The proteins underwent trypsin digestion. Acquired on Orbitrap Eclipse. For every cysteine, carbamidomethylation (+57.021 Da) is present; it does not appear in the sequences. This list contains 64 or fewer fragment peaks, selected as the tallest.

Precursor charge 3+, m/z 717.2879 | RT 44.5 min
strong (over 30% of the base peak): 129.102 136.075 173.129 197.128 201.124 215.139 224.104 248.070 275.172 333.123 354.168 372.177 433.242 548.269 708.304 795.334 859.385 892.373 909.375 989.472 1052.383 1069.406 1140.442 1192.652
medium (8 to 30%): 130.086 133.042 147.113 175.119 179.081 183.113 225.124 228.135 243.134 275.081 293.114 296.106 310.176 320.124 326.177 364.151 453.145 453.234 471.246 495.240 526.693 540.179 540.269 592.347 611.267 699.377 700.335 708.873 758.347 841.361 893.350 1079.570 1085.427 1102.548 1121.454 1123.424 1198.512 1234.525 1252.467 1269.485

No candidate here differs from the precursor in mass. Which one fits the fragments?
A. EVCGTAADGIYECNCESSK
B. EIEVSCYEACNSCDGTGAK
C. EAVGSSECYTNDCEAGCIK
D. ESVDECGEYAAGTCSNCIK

Answer: B

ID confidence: 99%
Fragment assignments: y1 at 147.11 | y3 at 275.17 | y5 at 433.24 | y6 at 548.27 | y7 at 708.30 | y8 at 795.33 | y9 at 909.38 | y10 at 1069.41 | y11 at 1140.44 | y12 at 1269.49 | b2 at 243.13 | b3 at 372.18 | b4 at 471.25 | y1-H2O at 129.10 | y1-NH3 at 130.09 | y2-NH3 at 201.12 | y10-NH3 at 1052.38 | y10-NH3²⁺ at 526.69 | y11-NH3 at 1123.42 | y12-NH3 at 1252.47 | b2-H2O at 225.12 | b3-H2O at 354.17 | b4-H2O at 453.23 | b5-H2O at 540.27 | a2 at 215.14 | internal SC at 248.07 | internal CN at 275.08 | internal YE at 293.11 | internal YEA at 364.15 | internal CYE at 453.15 | internal SCYE at 540.18 | C(cam) immonium at 133.04 | Y immonium at 136.08